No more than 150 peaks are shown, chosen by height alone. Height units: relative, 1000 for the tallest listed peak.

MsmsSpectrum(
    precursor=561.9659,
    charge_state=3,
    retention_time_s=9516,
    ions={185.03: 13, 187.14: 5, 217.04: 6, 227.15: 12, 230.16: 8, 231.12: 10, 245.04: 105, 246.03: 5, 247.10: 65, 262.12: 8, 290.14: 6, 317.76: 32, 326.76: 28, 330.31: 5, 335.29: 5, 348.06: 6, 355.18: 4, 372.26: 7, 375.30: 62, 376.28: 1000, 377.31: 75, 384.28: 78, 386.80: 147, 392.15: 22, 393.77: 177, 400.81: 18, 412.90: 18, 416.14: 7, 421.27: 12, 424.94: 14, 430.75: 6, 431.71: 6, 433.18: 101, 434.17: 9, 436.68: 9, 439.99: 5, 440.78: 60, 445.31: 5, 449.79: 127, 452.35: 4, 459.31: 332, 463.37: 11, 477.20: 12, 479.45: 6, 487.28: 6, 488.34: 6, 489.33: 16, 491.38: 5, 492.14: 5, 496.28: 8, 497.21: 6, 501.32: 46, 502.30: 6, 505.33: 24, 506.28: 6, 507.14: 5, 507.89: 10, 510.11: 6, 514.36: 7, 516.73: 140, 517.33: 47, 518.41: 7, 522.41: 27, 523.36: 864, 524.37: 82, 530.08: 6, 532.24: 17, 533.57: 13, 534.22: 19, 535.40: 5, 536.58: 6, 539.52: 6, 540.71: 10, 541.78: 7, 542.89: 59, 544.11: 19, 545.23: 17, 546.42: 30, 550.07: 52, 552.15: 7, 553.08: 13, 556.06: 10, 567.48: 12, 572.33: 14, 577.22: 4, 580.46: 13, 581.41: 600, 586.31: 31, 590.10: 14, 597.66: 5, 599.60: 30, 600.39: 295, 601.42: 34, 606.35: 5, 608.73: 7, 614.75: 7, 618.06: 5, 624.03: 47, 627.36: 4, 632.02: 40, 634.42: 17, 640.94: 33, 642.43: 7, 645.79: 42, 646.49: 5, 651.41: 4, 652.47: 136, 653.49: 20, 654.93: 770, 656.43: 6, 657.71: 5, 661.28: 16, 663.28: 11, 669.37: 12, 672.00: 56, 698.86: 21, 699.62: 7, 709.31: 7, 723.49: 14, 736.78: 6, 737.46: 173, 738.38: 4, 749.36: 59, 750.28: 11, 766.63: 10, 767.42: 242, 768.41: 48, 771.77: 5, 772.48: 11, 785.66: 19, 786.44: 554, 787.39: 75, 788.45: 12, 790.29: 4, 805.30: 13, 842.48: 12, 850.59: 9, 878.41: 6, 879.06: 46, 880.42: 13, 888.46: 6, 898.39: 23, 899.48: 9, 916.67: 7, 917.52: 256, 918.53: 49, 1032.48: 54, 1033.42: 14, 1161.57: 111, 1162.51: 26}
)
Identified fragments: 376.28 y1 +K[+229.1629] | 523.36 y2 +F | 652.47 y3 +E | 326.76 y3^2 | 767.42 y4 +D | 384.28 y4^2 | 898.39 y5 +M | 449.79 y5^2 | 542.89 y6^2 +W | 501.32 b3 +[+229.1629]-AAE | 600.39 b4 +V | 786.44 b5 +W | 393.77 b5^2 | 917.52 b6 +M | 459.31 b6^2 | 1032.48 b7 +D | 516.73 b7^2 | 1161.57 b8 +E | 581.41 b8^2 | 654.93 b9^2 +F | 505.33 y2-H2O | 749.36 y4-H2O | 440.78 y5-H2O^2 | 645.79 b9-H2O^2 | 377.31 y1 M+1 | 502.30 b3 M+1 | 506.28 y2-H2O M+1 | 524.37 y2 M+1 | 601.42 b4 M+1 | 653.49 y3 M+1 | 750.28 y4-H2O M+1 | 787.39 b5 M+1 | 899.48 y5 M+1 | 918.53 b6 M+1 | 1033.42 b7 M+1 | 1162.51 b8 M+1
Sequence: [+229.1629]-AAEVWMDEFK[+229.1629] - confident, 99%
Theoretical neutral mass: 1682.8744 Da; Precursor mass error: +0.9 ppm; Intensity explained: 76%; Cleavages seen: 7 of 9; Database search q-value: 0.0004; Taxon: Homo sapiens; Stretches of unproven order: A1-E3

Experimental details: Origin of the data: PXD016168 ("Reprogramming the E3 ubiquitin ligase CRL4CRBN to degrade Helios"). The sample is from Homo sapiens. Conditions of this sample: run type: fraction series; strain: Jurkat; material: cells; health: T-cell acute lymphoblastic leukemia cell line; time: 4 hours; tmt channels: vehicle (DMSO) x3, ALV1 1 µM, ALV2 1 µM; fraction: 2. Peptides were generated by digestion with trypsin. MS/MS on Orbitrap Fusion Lumos, fragmentation by CID. Low-resolution MS/MS; allow 0.5 m/z on fragment masses.